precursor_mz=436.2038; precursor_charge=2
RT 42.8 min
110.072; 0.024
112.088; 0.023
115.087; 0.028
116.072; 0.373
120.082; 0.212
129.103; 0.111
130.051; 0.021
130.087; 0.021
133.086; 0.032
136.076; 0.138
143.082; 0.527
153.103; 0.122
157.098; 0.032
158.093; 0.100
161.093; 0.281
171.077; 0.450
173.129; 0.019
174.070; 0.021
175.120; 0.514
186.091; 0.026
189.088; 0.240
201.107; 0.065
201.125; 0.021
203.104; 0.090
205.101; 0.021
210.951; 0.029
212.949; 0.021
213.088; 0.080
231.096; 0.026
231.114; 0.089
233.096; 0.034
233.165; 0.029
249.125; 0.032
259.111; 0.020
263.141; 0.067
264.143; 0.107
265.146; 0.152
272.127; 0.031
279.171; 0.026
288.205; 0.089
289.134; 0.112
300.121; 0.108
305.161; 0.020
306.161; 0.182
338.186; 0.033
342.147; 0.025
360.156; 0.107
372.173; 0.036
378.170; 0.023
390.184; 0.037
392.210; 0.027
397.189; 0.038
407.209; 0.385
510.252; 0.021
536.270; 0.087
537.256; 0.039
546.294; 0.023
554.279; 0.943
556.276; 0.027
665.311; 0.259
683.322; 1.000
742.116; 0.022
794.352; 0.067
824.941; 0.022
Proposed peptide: STEFTMR
Confidence: 99%
Chemical formula: C36H58N10O13S
Theoretical neutral mass: 870.3906 Da
Explained intensity: 66%
Source protein: Alpha-globin transcription factor CP2 (TFCP2, Q12800)
Position in protein: 193-199
Annotated peaks: 112.088 (imm. R-NH3), 120.082 (imm. F), 158.093 (y1-NH3), 161.093 (a2), 171.077 (b2-H2O), 175.120 (y1), 189.088 (b2), 205.101 (int(TM-CO)), 231.114 (int(FT-H2O)), 233.096 (int(TM)), 249.125 (int(FT)), 289.134 (y2-NH3), 300.121 (b3-H2O), 306.161 (y2), 360.156 (int(TEF-H2O)), 378.170 (int(TEF)), 390.184 (y3-NH3), 407.209 (y3), 536.270 (y4-H2O), 537.256 (y4-NH3), 554.279 (y4), 665.311 (y5-H2O), 683.322 (y5)

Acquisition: In terms of species, the sample is from Homo sapiens. Fragmentation was carried out by HCD.